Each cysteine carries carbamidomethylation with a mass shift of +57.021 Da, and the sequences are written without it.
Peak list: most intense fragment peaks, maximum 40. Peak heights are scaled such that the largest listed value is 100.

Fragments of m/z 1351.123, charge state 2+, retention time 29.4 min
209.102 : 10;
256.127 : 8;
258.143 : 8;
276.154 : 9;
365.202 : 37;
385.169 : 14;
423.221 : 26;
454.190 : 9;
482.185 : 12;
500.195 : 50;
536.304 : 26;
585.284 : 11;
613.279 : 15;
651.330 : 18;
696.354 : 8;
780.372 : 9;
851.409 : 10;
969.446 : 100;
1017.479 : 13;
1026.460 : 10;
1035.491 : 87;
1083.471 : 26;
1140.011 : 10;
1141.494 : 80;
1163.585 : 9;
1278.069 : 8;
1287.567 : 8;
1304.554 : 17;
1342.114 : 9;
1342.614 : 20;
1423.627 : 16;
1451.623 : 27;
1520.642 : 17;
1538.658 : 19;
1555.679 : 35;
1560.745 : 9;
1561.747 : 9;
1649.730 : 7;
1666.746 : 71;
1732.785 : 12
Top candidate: AHRPAYGTDGDYFSKPSAEDIFEK 0.99
Modified residues: none; Formula: C121H173N31O40; Matched intensity: 92%; Bonds covered: 17 of 23; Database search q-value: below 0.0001; Source protein: 3-methyl-2-oxobutanoate dehydrogenase (2-methylpropanoyl-transferring) (Fjoh_4512, A5FBA2); Species: Flavobacterium johnsoniae; Order not fixed by the main ion series: A1-H2, P4-Y6, G7-D9, P16-S17
Annotated peaks:
mz,ion
969.446,b9
1035.491,y9
1141.494,b11
1666.746,b15
500.195,internal PSAED
365.202,b3
1451.623,b13
536.304,y4
1083.471,b20^2+
423.221,y3
1342.614,prec-NH3^2+
1538.658,b14
651.330,y5
1304.554,b12
1520.642,b14-H2O
1423.627,a13
613.279,internal PSAEDI
385.169,internal PSAE
1017.479,y9-H2O
1732.785,y15
209.102,b2
1140.011,b21^2+
1026.460,b10
851.409,y7
1342.114,prec-H2O^2+
276.154,y2
1561.747,y13 isotope
780.372,y6
1560.745,y13
1163.585,y10
258.143,y2-H2O
696.354,b6
1278.069,b23^2+
256.127,internal PSA
1649.730,b15-NH3

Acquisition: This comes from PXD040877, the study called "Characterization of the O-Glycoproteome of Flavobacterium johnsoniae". The sample originates from Flavobacterium johnsoniae UW101. Digestion: trypsin. Instrument = Orbitrap Fusion Lumos.